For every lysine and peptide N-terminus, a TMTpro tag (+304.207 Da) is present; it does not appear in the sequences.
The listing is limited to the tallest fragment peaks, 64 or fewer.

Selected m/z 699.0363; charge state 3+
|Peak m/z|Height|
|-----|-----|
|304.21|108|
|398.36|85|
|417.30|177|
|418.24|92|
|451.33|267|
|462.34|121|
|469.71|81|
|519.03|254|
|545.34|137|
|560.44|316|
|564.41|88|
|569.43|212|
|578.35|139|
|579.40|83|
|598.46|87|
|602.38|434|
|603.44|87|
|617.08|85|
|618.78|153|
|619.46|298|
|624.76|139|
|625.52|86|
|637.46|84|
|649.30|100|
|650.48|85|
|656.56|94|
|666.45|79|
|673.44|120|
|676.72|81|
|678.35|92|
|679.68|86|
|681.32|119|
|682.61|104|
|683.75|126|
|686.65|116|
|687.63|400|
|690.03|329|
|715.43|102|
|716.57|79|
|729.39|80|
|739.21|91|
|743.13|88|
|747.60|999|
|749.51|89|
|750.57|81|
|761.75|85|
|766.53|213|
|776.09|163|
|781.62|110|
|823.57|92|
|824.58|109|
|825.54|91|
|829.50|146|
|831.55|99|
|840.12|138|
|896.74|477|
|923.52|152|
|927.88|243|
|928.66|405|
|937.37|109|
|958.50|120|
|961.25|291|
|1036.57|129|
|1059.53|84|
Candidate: VDFEQLTENLGQLER
Probability correct: 99%
Not ruled out: nothing close
Calculated monoisotopic mass: 2094.0918 Da
Mass error: -2.2 ppm
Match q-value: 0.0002
Species: Homo sapiens
Order not fixed by the main ion series: V1-F3, E4-Q5
Identified fragments:
* 304.21 = y2
* 417.30 = y3
* 545.34 = y4
* 602.38 = y5
* 715.43 = y6
* 829.50 = y7
* 958.50 = y8
* 1059.53 = y9
* 666.45 = b3
* 923.52 = b5
* 1036.57 = b6
* 569.43 = b7++
* 747.60 = b10++
* 776.09 = b11++
* 840.12 = b12++
* 896.74 = b13++
* 961.25 = b14++
* 560.44 = b7-H2O++
* 603.44 = y5 13C

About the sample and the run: Organism: Homo sapiens. The sample: strain: HEK293T; material: cultured cells; extract: AHA-labelled newly synthesized proteins, streptavidin enrichment. The digesting enzyme was trypsin. The mass spectrometer used was Orbitrap Fusion Lumos, with CID as the fragmentation method. MS2 resolution: low (0.5 m/z tolerance).